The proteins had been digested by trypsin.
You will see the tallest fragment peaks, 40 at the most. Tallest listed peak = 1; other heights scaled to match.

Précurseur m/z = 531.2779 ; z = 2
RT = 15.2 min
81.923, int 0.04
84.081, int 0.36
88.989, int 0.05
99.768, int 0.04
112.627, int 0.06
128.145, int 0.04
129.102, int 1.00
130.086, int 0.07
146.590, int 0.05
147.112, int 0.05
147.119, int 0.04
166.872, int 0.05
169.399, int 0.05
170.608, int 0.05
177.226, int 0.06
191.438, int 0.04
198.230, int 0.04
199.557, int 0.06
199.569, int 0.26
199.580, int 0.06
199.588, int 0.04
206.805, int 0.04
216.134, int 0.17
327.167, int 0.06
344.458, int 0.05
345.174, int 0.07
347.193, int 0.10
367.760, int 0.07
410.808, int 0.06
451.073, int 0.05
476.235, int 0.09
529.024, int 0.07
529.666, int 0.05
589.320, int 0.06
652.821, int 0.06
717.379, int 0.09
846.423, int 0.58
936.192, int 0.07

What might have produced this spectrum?
SKEQLEAEK
Conf.: 99%

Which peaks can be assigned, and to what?
  84.081 immonium K-17
  129.102 y1-18
  130.086 y1-17
  147.112 y1
  216.134 b2
  327.167 b3-18
  345.174 b3
  347.193 y3
  476.235 y4
  589.320 y5
  717.379 y6
  846.423 y7

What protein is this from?
Troponin t, invertebrate, putative (A0A5K4EZE2), residues 160 to 168 (not unique: other genes encoding it, 1).

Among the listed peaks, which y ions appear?
y1, y3, y4, y5, y6 and y7.